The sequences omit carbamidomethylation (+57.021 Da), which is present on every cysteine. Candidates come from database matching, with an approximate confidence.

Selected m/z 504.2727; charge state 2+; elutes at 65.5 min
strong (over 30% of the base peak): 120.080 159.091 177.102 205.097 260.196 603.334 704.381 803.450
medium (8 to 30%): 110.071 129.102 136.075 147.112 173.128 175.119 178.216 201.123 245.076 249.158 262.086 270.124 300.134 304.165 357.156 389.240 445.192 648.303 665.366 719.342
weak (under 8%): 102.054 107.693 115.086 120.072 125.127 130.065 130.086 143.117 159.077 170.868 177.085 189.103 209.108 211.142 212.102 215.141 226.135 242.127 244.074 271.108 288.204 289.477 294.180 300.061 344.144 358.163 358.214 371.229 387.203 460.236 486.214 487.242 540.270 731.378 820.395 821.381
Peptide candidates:
#1 GFVTVDELK: 99%
Modifications: none | Formula: C46H74N10O15 | Precursor error: -2.6 ppm | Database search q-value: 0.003 | Protein: Calumenin (CALU, O43852) | Position in protein: 86-94 | Neutral mass: 1006.531 Da | Termini: one end was not made by the enzyme | Stretches of unproven order: G1-F2, V5-D6
Explained peaks:
immonium E: 102.05
immonium F: 120.08
y1-H2O: 129.10
y1-NH3: 130.09
y1: 147.11
int(VT-CO): 173.13
a2: 177.10
int(VT): 201.12
b2: 205.10
int(DE): 245.08
y2: 260.20
b3: 304.17
int(VDE): 344.14
y3-H2O: 371.23
b4-H2O: 387.20
y3: 389.24
int(TVDE): 445.19
y4-NH3: 487.24
y5: 603.33
y6: 704.38
y7: 803.45

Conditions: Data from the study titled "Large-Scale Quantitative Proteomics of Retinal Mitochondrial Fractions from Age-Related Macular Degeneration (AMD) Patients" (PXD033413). Origin (species): Homo sapiens. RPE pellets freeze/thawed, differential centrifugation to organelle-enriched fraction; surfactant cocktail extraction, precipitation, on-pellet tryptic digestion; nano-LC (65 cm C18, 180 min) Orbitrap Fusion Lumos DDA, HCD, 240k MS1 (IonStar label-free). Recorded for this sample: material: retinal pigment epithelium, organelle-enriched fraction; clinical group: no AMD (Minnesota Grading System stage 1). Proteolysis was carried out with trypsin. Data acquired on Orbitrap Fusion Lumos.